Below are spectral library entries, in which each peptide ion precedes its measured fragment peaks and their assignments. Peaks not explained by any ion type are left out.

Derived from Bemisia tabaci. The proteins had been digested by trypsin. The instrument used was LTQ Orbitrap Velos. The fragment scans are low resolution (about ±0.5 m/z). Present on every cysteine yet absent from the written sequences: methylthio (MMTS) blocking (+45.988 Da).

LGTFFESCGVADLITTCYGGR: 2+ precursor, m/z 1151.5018
601.27: 14% (y5)
667.30: 3% (a6)
702.27: 23% (y6)
703.26: 5% (y6 isotope)
803.25: 89% (y7)
916.28: 34% (y8)
917.40: 10% (y8 isotope)
970.32: 4% (b9-H2O)
1029.35: 22% (y9)
1030.31: 12% (y9 isotope)
1069.29: 23% (b10-H2O)
1070.27: 9% (b10-H2O isotope)
1087.39: 11% (b10)
1088.41: 6% (b10 isotope)
1126.44: 6% (y10-H2O)
1140.40: 4% (b11-H2O)
1141.44: 3% (b11-H2O isotope)
1144.38: 17% (y10)
1145.32: 4% (y10 isotope)
1215.41: 100% (y11)
1216.37: 42% (y11 isotope)
1273.42: 10% (b12)
1274.26: 4% (b12 isotope)
1314.46: 11% (y12)
1315.47: 9% (y12 isotope)
1368.43: 9% (b13-H2O)
1371.47: 30% (y13)
1372.46: 17% (y13 isotope)
1386.54: 11% (b13)
1387.45: 7% (b13 isotope)
1481.50: 19% (b14-H2O)
1482.50: 9% (b14-H2O isotope)
1499.45: 19% (b14)
1500.50: 19% (b14 isotope)
1520.35: 19% (y14)
1521.43: 14% (y14 isotope)
1582.58: 4% (b15-H2O)
1600.53: 5% (b15)
1607.52: 25% (y15)
1608.51: 16% (y15 isotope)
1701.62: 4% (b16)
1736.53: 8% (y16)
1737.49: 8% (y16 isotope)
1883.56: 4% (y17)
Confidence in the match: 0.99

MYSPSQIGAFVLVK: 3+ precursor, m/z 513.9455
246.25: 6% (y2)
367.63: 11% (y7++)
404.48: 30% (b7++)
432.94: 30% (b8++)
458.41: 8% (y4)
468.37: 13% (b9++)
548.15: 5% (b5-H2O)
566.23: 4% (b5)
579.89: 3% (y11++)
591.36: 13% (b11++)
605.40: 22% (y5)
606.48: 7% (y5 isotope)
623.55: 14% (y12++)
647.99: 30% (b12++)
676.36: 29% (y6)
677.37: 8% (y6 isotope)
694.26: 72% (b6)
695.29: 15% (b6 isotope)
697.55: 21% (b13++)
705.04: 7% (y13++)
733.43: 100% (y7)
734.41: 23% (y7 isotope)
807.40: 5% (b7)
846.46: 16% (y8)
847.47: 4% (y8 isotope)
864.40: 4% (b8)
Confidence in the match: 0.99

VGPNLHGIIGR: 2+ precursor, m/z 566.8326
232.24: 5% (y2)
464.36: 10% (b5-NH3)
465.45: 2% (b5-NH3 isotope)
481.26: 7% (b5)
482.28: 2% (b5 isotope)
488.99: 100% (y9++)
515.34: 38% (y5)
516.34: 7% (y5 isotope)
517.42: 67% (y10++)
558.14: 43% (precursor-H2O++)
590.35: 4% (a6)
601.30: 4% (b6-NH3)
618.31: 18% (b6)
619.32: 5% (b6 isotope)
652.40: 56% (y6)
653.39: 16% (y6 isotope)
675.41: 3% (b7)
765.47: 10% (y7)
766.46: 3% (y7 isotope)
788.44: 7% (b8)
789.47: 4% (b8 isotope)
879.47: 5% (y8)
880.52: 2% (y8 isotope)
901.45: 6% (b9)
902.53: 4% (b9 isotope)
976.57: 3% (y9)
Confidence in the match: 0.99